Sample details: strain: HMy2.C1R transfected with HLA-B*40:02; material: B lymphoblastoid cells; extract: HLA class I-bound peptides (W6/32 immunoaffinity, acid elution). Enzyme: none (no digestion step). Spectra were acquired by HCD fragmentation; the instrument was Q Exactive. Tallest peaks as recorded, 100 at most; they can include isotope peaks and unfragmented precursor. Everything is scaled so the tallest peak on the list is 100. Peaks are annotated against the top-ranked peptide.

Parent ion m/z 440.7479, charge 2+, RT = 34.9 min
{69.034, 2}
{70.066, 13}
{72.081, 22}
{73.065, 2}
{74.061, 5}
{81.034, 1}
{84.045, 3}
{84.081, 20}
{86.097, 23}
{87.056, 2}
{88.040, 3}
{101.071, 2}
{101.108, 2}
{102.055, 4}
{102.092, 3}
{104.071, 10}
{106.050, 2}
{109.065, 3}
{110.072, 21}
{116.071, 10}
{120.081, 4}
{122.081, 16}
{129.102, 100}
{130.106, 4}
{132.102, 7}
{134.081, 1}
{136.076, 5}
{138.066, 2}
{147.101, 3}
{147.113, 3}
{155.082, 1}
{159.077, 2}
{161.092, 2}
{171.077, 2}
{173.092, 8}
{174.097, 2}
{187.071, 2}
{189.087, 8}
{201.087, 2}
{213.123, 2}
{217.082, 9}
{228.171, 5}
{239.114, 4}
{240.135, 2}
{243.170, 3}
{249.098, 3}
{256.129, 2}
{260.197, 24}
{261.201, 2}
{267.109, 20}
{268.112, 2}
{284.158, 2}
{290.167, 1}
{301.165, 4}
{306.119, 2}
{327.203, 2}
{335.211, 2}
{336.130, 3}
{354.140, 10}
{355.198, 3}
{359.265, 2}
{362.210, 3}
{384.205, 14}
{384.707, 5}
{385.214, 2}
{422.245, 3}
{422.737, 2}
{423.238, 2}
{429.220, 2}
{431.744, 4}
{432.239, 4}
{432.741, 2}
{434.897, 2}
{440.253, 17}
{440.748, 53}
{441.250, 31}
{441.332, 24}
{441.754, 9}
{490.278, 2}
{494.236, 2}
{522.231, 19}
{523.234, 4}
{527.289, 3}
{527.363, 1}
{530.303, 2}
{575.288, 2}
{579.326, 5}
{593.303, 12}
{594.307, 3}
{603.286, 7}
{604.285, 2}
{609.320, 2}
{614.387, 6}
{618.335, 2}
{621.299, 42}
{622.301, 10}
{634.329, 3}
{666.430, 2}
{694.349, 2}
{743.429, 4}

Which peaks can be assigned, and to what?
parent++ at 440.75; b(6)+ at 621.30; parent++ M+1 at 441.25; y(2)+ at 260.20; imm(L/I) at 86.10; imm(V) at 72.08; imm(H) at 110.07; b(2)+ at 267.11; imm(K-NH3) at 84.08; b(5)+ at 522.23; imm(P) at 70.07; a(6)+ at 593.30; b(3)+ at 354.14; b(6)+ M+1 at 622.30; parent++ M+2 at 441.75; ES internal at 217.08; ES-CO internal at 189.09; y(1)+ at 132.10; b(6)-H2O+ at 603.29; y(6)+ at 614.39; VK internal at 228.17; imm(E) at 102.06; parent-H2O++ at 431.74; y(7)+ at 743.43; parent-NH3++ at 432.24; a(2)+ at 239.11; b(5)+ M+1 at 523.23; imm(E-H2O) at 84.05; y(2)-NH3+ at 243.17; SPAV internal at 355.20; a(6)+ M+1 at 594.31; b(2)-H2O+ at 249.10; b(3)-H2O+ at 336.13; y(3)+ at 359.27; y(2)+ M+1 at 261.20; SPA internal at 256.13; b(6)-H2O+ M+1 at 604.29; parent-NH3++ M+1 at 432.74; a(5)+ at 494.24; b(2)+ M+1 at 268.11; imm(K) at 101.11

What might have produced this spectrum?
HESPAVKL (confidence 99%)

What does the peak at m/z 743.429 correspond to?
The ion observed at m/z 743.429 is y(7)+. It represents the last 7 residues (ESPAVKL), charge 1+.

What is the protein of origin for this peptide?
Cell division cycle 7-related protein kinase (CDC7, O00311), residues 300 to 307.

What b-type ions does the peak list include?
b2, b3, b5 and b6.

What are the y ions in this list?
y1, y2, y3, y6 and y7.